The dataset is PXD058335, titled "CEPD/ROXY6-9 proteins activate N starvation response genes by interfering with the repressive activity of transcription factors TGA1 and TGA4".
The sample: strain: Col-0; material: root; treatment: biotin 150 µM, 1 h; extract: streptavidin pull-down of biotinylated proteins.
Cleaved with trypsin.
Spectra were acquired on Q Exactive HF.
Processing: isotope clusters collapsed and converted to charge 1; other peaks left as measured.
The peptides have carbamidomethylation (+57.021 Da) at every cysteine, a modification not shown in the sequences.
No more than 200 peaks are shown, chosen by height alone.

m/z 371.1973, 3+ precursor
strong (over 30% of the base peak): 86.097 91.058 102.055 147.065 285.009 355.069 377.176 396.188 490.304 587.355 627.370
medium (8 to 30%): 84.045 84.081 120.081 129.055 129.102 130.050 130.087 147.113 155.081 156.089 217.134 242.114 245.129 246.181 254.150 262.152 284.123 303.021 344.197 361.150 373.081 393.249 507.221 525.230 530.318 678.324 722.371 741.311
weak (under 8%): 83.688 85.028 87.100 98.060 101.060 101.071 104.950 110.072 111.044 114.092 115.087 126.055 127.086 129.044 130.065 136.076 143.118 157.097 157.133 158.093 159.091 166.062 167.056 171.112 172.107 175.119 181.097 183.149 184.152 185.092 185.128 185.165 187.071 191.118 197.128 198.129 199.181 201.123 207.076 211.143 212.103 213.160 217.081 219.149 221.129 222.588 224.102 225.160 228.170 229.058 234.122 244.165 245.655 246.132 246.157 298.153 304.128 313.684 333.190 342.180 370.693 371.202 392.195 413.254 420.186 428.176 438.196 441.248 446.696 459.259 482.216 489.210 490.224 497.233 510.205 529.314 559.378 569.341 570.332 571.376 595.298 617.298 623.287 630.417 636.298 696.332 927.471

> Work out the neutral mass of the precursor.
Take the m/z, subtract 1.00728, multiply what remains by 3, and you get 1110.570 Da.

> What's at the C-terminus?
K = lysine.

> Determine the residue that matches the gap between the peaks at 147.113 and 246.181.
Taking the difference yields 99.068, in agreement with valine (V), residue mass 99.068.

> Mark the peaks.
  147.113 y1 +K
  246.181 y2 +V
  393.249 y3 +F
  197.128 y3++
  490.304 y4 +P
  245.655 y4++
  587.355 y5 +P
  185.092 b2 +SP
  242.114 b3 +G
  396.188 b5 +PG
  525.230 b6 +E
  129.102 y1-H2O
  130.087 y1-NH3
  228.170 y2-H2O
  570.332 y5-NH3
  224.102 b3-H2O
  507.221 b6-H2O
  157.097 a2
  497.233 a6
  212.103 internal-GPG
  284.123 internal-PGE
  342.180 internal-PPF
  344.197 internal-PFV
  438.196 internal-PGPGE
  441.248 internal-PPFV
  84.045 imm(E-H2O)
  84.081 imm(K-NH3)
  102.055 imm(E)
  120.081 imm(F)
  246.157 y4++ isotope

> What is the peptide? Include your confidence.
SPGPGEPPFVK
Assignment confidence: confident, 99%
Lower-ranked matches: none